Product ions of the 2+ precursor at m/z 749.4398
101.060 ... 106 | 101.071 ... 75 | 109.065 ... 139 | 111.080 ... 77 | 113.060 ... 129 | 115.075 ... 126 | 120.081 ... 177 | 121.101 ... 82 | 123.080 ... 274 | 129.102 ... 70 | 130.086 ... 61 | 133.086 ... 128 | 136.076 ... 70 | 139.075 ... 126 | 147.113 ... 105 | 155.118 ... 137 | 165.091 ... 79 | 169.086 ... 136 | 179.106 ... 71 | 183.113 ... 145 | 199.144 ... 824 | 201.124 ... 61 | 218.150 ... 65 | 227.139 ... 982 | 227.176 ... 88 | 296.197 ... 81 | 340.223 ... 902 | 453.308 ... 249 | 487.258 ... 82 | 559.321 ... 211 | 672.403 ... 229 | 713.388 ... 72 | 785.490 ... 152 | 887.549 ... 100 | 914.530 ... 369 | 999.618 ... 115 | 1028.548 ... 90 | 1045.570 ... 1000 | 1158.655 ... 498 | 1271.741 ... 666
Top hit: (+26)-TVLIMELINNIAK
How sure: likely
Labelled peaks: [(129.102, "y1-H2O+"), (130.086, "y1-NH3+"), (147.113, "y1+"), (199.144, "a2+"), (201.124, "y2-NH3+"), (218.150, "y2+"), (227.139, "b2+"), (227.176, "internal LI"), (340.223, "b3+"), (453.308, "b4+"), (487.258, "internal LIME"), (559.321, "y5+"), (672.403, "y6+"), (713.388, "b6+"), (785.490, "y7+"), (914.530, "y8+"), (1028.548, "y9-NH3+"), (1045.570, "y9+"), (1158.655, "y10+"), (1271.741, "y11+")]

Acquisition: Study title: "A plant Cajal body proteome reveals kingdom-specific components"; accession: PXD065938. The biological material was derived from Nicotiana benthamiana. The sample: material: leaf nuclear fractions and isolated Cajal bodies; extract: fluorescence-activated sorted nuclei and particles, crosslink reversed; method: label-free, Orbitrap Exploris 480, top20 HCD; pooled peak list. Digestion of the proteins employed trypsin. Where isotope peaks gave a fragment's charge, it was converted to its singly charged m/z.